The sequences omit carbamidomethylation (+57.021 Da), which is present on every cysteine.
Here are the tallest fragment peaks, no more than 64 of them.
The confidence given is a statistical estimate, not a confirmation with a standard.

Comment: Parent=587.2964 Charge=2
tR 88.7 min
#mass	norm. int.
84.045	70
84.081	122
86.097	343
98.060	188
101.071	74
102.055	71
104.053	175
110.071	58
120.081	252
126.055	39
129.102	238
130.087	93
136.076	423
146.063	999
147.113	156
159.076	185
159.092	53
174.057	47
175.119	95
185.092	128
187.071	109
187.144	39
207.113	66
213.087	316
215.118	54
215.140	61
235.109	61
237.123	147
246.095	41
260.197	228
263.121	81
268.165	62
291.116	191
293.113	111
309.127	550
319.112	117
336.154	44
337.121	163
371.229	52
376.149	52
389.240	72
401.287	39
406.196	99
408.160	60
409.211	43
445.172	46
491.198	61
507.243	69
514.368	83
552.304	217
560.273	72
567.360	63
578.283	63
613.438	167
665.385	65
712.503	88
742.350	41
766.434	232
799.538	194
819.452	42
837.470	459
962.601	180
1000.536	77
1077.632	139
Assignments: imm. E-H2O = 84.045, imm. K-NH3 = 84.081, imm. L/I = 86.097, imm. E = 102.055, imm. M = 104.053, y1-H2O = 129.102, y1-NH3 = 130.087, imm. Y = 136.076, a1 = 146.063, y1 = 147.113, b1 = 174.057, int(TI-CO) = 187.144, int(YA-CO) = 207.113, int(TI) = 215.140, int(YA) = 235.109, y2 = 260.197, int(YE) = 293.113, a2 = 309.127, b2-H2O = 319.112, int(YAT) = 336.154, b2 = 337.121, y3-H2O = 371.229, y3 = 389.240, int(IYE) = 406.196, b3 = 408.160, b4-H2O = 491.198, int(TIYE) = 507.243, y4 = 552.304, y5 = 665.385, y6 = 766.434, y7 = 837.470, y8 = 1000.536
First choice: (+42.01)-MYATIYELK - favoured, 75% / something else - outside chance, 25%

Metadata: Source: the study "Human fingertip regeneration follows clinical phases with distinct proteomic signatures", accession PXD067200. The biological material was derived from Homo sapiens. The enzyme used for digestion was trypsin. Data were collected on Q Exactive HF.